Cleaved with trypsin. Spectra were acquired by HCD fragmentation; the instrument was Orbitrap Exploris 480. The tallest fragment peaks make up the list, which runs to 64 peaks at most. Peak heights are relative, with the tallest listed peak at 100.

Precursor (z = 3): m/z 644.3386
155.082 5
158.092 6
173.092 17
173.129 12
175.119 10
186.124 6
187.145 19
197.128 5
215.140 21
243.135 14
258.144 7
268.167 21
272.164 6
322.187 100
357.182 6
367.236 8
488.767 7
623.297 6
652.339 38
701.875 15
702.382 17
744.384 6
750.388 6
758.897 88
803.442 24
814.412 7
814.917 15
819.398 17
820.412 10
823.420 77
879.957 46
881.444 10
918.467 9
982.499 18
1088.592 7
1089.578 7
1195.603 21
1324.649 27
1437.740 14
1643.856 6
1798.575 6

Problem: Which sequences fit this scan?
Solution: ATLENVTNLRPVGEDFR, probability 0.99

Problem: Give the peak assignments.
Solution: b2-H2O = 155.08, y1-NH3 = 158.09, b2 = 173.09, y1 = 175.12, int. TL-CO = 187.15, int. PV = 197.13, int. TL = 215.14, int. LE = 243.14, b3-H2O = 268.17, y2 = 322.19, y11²⁺ = 652.34, y12²⁺ = 701.88, y12²⁺ M+1 = 702.38, y13-NH3²⁺ = 750.39, y13²⁺ = 758.90, y14-H2O²⁺ = 814.41, y7 = 819.40, y14²⁺ = 823.42, y15²⁺ = 879.96, y9 = 1088.59